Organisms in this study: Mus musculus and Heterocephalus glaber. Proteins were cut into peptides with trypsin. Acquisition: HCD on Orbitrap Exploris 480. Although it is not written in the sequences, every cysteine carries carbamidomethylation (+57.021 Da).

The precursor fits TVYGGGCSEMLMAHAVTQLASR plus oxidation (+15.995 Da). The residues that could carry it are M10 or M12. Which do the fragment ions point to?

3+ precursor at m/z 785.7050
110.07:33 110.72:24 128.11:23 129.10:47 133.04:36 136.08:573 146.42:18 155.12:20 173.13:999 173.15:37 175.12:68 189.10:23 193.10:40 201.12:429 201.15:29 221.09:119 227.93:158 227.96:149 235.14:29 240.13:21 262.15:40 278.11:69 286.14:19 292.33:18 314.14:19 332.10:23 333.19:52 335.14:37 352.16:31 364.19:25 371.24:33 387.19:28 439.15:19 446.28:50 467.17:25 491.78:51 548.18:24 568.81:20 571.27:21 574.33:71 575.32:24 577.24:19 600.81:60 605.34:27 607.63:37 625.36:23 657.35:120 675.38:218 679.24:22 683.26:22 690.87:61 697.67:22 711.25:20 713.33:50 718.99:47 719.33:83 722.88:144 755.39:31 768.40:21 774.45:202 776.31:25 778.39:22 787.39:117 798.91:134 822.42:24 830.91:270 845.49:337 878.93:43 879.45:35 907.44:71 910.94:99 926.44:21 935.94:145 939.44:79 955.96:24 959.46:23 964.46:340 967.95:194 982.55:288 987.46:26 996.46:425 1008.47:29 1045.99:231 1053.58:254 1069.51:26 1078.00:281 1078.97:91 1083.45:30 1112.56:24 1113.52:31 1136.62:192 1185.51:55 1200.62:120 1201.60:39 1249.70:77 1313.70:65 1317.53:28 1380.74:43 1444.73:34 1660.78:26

Modified at M12: TVYGGGCSEMLM(ox)AHAVTQLASR. M12 fits y11^2 at 600.81, y11 at 1200.62 and y12 at 1313.70; the alternative, M10, fails to.

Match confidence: almost certain, 99%
Fragment annotation: imm. H = 110.07 | imm. C(cam) = 133.04 | imm. Y = 136.08 | a2 = 173.13 | y1 = 175.12 | internal YG-CO = 193.10 | b2 = 201.12 | internal YG = 221.09 | y2 = 262.15 | internal YGG = 278.11 | internal GGGC = 332.10 | y3 = 333.19 | internal YGGG = 335.14 | b3 = 364.19 | y4 = 446.28 | y9^2 = 491.78 | y11-CH4SO^2 = 568.81 | y5 = 574.33 | y11^2 = 600.81 | y12-CH4SO^2 = 625.36 | y12^2 = 657.35 | y6 = 675.38 | y13-CH4SO^2 = 690.87 | y20^3 = 718.99 | y20^3+i = 719.33 | y13^2 = 722.88 | y7 = 774.45 | y14-H2O^2 = 778.39 | y14^2 = 787.39 | y15-CH4SO^2 = 798.91 | y15^2 = 830.91 | y8 = 845.49 | y16-CH4SO^2 = 878.93 | y17-CH4SO^2 = 907.44 | y16^2 = 910.94 | y18-CH4SO^2 = 935.94 | y17^2 = 939.44 | y19-CH4SO^2 = 964.46 | y18^2 = 967.95 | y9 = 982.55 | y19-H2O^2 = 987.46 | y19^2 = 996.46 | y20-CH4SO^2 = 1045.99 | y10 = 1053.58 | y20^2 = 1078.00 | y11-CH4SO = 1136.62 | y11 = 1200.62 | y12-CH4SO = 1249.70 | y12 = 1313.70 | y13-CH4SO = 1380.74 | y13 = 1444.73